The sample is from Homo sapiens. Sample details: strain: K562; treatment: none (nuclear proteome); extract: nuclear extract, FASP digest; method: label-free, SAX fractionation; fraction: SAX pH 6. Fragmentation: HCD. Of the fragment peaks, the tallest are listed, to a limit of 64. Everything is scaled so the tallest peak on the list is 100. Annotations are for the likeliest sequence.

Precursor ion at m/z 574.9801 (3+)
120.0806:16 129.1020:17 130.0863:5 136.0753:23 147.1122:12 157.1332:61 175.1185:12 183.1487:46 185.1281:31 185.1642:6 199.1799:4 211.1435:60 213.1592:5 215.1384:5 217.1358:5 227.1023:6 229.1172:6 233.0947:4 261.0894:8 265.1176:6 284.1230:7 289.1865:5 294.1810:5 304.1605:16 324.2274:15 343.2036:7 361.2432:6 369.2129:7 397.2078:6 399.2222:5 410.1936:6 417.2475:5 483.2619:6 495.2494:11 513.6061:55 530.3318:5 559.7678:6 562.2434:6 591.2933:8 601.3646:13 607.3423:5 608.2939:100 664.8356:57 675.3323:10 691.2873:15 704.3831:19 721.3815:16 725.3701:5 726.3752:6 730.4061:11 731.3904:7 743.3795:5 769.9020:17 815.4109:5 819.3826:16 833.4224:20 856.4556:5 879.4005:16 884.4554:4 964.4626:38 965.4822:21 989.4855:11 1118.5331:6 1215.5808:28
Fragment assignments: 157.1332 = a2+; 175.1185 = y1+; 183.1487 = PL-CO internal; 185.1281 = b2+; 211.1435 = PL internal; 227.1023 = PE internal; 284.1230 = PEG internal; 304.1605 = y2+; 324.2274 = PLL internal; 397.2078 = LPEG internal; 410.1936 = y6++; 495.2494 = y8++; 513.6061 = y13+++; 559.7678 = y9++; 562.2434 = y4+; 607.3423 = PLLPEG internal; 608.2939 = y10++; 664.8356 = y11++; 691.2873 = y5+; 721.3815 = y12++; 769.9020 = y13++; 819.3826 = y6+; 989.4855 = y8+; 1118.5331 = y9+; 1215.5808 = y10+
Candidate sequences:
  LAPLLPEGIKEEEER (0.99)
PTMs: none; Calculated monoisotopic mass: 1721.9200 Da; Mass error: -0.9 ppm; Neutral mass: 1721.918 Da; Order not shown by the fragments: L1-A2, G8-I9